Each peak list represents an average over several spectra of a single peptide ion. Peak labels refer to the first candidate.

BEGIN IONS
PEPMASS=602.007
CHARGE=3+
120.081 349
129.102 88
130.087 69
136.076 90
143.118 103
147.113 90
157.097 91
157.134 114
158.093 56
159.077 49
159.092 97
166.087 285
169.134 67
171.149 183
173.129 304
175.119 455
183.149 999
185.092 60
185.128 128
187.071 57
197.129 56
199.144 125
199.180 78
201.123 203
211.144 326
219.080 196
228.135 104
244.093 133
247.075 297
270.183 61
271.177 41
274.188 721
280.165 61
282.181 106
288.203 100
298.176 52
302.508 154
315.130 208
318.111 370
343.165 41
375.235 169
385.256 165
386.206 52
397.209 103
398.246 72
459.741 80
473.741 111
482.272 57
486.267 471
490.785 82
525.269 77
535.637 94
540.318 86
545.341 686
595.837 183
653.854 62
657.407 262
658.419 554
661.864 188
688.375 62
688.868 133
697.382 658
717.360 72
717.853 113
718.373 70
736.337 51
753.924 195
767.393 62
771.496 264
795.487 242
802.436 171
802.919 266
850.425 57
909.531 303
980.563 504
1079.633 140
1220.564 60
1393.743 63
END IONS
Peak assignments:
internal-SP-CO 157.097
internal-IA-CO 157.134
y1-NH3 158.093
internal-AD-CO 159.077
a2 173.129
y1 175.119
internal-PI-CO 183.149
internal-SP 185.092
internal-IA 185.128
internal-AD 187.071
b2 201.123
internal-PI 211.144
internal-QV 228.135
internal-DQ 244.093
a3 270.183
y2-NH3 271.177
b3-H2O 280.165
internal-PIA 282.181
y2 288.203
b3 298.176
internal-ADQ 315.130
internal-DQV 343.165
y3 375.235
internal-PIAD 397.209
y7^2 398.246
y9-NH3^2 482.272
y9^2 490.785
internal-PIADQ 525.269
y10^2 540.318
y5 545.341
y11-NH3^2 595.837
y6 658.419
y12^2 661.864
y13-H2O^2 688.375
y13-NH3^2 688.868
y13^2 697.382
y14^2 753.924
y7 795.487
y8 909.531
y9 980.563
y10 1079.633
y13 1393.743
Peptide: ISPIADQVANHLGISLR, 0.99
Mods: none; Molecular formula: C79H134N24O24; Monoisotopic mass: 1803.0003 Da; Bond coverage: 13 of 16; Stretches of unproven order: I1-S2, D6-Q7, G13-I14

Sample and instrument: Species sampled: Escherichia coli. Tandem mass spectra were obtained by HCD.